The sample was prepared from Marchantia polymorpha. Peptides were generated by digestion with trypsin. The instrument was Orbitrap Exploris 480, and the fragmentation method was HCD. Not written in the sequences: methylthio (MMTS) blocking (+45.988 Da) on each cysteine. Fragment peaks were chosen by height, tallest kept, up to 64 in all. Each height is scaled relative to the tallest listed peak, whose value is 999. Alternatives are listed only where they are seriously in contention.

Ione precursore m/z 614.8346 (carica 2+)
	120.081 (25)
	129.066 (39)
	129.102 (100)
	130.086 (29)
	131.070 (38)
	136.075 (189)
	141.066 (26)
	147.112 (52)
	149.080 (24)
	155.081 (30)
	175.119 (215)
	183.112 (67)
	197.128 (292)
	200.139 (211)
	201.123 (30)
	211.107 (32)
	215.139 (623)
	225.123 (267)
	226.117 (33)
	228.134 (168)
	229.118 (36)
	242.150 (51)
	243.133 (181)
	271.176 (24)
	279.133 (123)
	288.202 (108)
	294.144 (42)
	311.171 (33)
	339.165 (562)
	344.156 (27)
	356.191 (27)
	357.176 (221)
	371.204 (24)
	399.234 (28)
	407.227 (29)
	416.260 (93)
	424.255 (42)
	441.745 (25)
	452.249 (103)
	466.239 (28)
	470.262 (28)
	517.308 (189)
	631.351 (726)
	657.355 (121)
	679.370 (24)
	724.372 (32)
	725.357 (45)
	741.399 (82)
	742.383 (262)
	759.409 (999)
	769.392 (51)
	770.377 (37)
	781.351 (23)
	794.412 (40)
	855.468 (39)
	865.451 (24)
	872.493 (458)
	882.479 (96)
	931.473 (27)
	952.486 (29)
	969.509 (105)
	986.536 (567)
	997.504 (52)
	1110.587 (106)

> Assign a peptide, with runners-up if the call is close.
ELNLQNTQLR
Chance of being right: 99%

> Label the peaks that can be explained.
- 175.119: y1
- 288.202: y2
- 416.260: y3
- 517.308: y4
- 631.351: y5
- 759.409: y6
- 872.493: y7
- 986.536: y8
- 243.133: b2
- 357.176: b3
- 470.262: b4
- 271.176: y2-NH3
- 399.234: y3-NH3
- 741.399: y6-H2O
- 742.383: y6-NH3
- 371.204: y6-H2O^2
- 855.468: y7-NH3
- 969.509: y8-NH3
- 225.123: b2-H2O
- 339.165: b3-H2O
- 452.249: b4-H2O
- 215.139: a2
- 200.139: int LN-CO
- 228.134: int LN
- 242.150: int LQ
- 344.156: int QNT
- 356.191: int NLQ

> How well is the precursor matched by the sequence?
Theory gives m/z 614.8359; the error is then -2.0 ppm.